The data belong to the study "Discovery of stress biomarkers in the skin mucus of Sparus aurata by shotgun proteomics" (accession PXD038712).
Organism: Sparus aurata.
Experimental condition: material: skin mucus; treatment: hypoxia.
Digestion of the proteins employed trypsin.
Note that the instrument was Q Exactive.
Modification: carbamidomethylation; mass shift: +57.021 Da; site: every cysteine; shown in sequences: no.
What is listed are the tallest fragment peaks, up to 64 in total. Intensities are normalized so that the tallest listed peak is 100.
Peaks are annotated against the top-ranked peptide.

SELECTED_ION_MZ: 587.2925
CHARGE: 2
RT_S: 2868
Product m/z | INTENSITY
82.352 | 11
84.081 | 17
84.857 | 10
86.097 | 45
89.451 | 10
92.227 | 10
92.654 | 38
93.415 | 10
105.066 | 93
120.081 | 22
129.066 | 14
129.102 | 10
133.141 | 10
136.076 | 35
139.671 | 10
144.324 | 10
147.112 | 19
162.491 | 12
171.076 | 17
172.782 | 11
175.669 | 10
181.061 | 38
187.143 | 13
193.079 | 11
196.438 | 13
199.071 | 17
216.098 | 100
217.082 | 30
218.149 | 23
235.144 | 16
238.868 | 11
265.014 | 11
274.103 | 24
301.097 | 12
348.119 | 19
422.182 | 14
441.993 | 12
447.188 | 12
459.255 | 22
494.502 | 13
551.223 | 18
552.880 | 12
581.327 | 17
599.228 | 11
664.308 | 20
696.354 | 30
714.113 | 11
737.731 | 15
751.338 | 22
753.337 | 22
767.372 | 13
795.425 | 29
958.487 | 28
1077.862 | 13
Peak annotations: 147.112 is y1; 218.149 is y2; 581.327 is y5; 696.354 is y6; 795.425 is y7; 958.487 is y8; 216.098 is b2; 129.102 is y1-H2O; 199.071 is b2-NH3; 84.081 is Imm-K-NH3; 86.097 is Imm-L/I; 136.076 is Imm-Y
Candidates:
- SQYVDYSIAK	high, 99%
Mods: none; Molecular formula: C53H80N12O18; Calculated mass: 1172.5714 Da; Share of listed intensity explained: 34%; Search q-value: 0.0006; Taxon: Sparus aurata; Observed mass: 1172.570 Da; Order not shown by the fragments: S1-Q2, Y6-I8